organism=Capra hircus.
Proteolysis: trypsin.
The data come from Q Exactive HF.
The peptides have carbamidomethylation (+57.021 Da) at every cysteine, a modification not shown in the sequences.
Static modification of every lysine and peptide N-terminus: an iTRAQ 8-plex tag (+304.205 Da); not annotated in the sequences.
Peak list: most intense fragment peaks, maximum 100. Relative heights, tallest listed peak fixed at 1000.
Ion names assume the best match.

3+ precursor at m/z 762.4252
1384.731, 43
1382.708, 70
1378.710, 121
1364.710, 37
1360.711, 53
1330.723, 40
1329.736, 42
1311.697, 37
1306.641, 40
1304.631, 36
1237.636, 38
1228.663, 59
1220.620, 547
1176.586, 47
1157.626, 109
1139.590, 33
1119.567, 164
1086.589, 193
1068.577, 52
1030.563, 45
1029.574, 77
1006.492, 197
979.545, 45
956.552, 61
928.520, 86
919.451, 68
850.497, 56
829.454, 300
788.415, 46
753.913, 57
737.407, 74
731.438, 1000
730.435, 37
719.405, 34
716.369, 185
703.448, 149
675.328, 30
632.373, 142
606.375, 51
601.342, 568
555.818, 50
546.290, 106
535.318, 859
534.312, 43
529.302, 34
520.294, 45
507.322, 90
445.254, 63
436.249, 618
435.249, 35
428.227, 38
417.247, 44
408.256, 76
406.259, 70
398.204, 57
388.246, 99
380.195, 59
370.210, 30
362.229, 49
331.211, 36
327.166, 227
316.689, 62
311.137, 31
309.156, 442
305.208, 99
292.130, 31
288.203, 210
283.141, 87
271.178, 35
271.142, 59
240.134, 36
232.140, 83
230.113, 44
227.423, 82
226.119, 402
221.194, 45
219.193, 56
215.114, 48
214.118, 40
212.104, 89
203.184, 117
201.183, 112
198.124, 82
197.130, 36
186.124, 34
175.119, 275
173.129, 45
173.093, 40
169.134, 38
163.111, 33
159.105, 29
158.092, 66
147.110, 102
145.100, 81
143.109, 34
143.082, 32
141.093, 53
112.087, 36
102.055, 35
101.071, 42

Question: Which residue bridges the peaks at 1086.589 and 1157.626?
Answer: The gap amounts to 71.037; the matching residue is alanine (A) at residue mass 71.037.

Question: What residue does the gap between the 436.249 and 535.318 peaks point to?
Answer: Peak-to-peak difference 99.069; matches valine (V), residue mass 99.068.

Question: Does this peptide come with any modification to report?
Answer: None.

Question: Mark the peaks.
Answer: 175.119 -> y1 +R; 232.140 -> y2 +G; 331.211 -> y3 +V; 445.254 -> y4 +N; 601.342 -> y6 +GV; 716.369 -> y7 +D; 829.454 -> y8 +L; 928.520 -> y9 +V; 1029.574 -> y10 +T; 1086.589 -> y11 +G; 1157.626 -> y12 +A; 1228.663 -> y13 +A; 436.249 -> b1 +M; 535.318 -> b2 +V; 632.373 -> b3 +P; 731.438 -> b4 +V; 956.552 -> b6 +PQ; 158.092 -> y1-NH3; 215.114 -> y2-NH3; 428.227 -> y4-NH3; 1068.577 -> y11-H2O; 1311.697 -> y14-H2O; 408.256 -> a1; 507.322 -> a2; 703.448 -> a4; 143.082 -> int AA; 169.134 -> int VP-CO; 173.093 -> int TA; 186.124 -> int VN-CO; 197.130 -> int VP; 198.124 -> int PQ-CO; 212.104 -> int QT-H2O; 214.118 -> int VN; 226.119 -> int PQ; 230.113 -> int QT; 271.142 -> int GVN; 309.156 -> int PQT-H2O; 327.166 -> int PQT; 370.210 -> int GVNV; 398.204 -> int PQTA; 101.071 -> Q immonium; 112.087 -> R-NH3 immonium

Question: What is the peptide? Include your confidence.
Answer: MVPVPQTAAGTVLDGVNVGR
ID confidence: 99%
Further peaks fit a co-eluting peptide: TLSMIEEEIR/2 at m/z 762.92, with 288.203 -> y2; 417.247 -> y3; 546.290 -> y4; 606.375 -> b3; 675.328 -> y5; 788.415 -> y6; 850.497 -> b5; 919.451 -> y7; 979.545 -> b6; 1006.492 -> y8; 1119.567 -> y9; 1237.636 -> b8